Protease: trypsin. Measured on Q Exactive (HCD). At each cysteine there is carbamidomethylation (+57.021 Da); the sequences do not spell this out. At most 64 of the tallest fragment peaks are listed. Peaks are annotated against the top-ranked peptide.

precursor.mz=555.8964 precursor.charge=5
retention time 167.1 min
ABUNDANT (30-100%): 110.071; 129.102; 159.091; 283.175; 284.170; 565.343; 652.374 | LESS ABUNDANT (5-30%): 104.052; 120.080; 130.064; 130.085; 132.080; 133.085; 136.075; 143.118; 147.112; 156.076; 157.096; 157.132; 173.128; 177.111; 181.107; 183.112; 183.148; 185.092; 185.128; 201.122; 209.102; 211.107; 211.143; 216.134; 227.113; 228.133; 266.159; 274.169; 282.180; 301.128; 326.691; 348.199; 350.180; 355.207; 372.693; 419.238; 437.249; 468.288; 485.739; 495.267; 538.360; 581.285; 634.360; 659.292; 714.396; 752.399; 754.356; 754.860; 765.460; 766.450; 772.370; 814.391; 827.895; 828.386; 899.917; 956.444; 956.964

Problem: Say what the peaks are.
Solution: 147.112 y1, 284.170 y2, 355.207 y3, 468.288 y4, 565.343 y5, 283.175 y5++, 652.374 y6, 326.691 y6++, 765.460 y7, 228.133 b2, 659.292 b5, 772.370 b6, 754.356 b12++, 827.895 b13++, 129.102 y1-H2O, 130.085 y1-NH3, 266.159 y2-H2O, 634.360 y6-H2O, 211.107 b2-NH3, 157.096 GV internal, 157.132 LA-CO internal, 173.128 VT-CO internal, 181.107 AH-CO internal, 183.112 VT-H2O internal, 183.148 PL-CO internal, 185.092 SP internal, 185.128 LA internal, 201.122 VT internal, 209.102 AH internal, 211.143 PL internal, 282.180 PLA internal, 301.128 YH internal, 348.199 PLH internal, 419.238 PLAH internal, 495.267 PLHF internal, 104.052 Imm-M, 110.071 Imm-H, 120.080 Imm-F, 136.075 Imm-Y, 159.091 Imm-W, 754.860 b12++ 13C

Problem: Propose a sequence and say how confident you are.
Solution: LNYHMLWSDPLHFVTGVLSPLAHK
Estimated confidence: very high, 99%

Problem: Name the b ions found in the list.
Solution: b2, b5, b6, b12 and b13.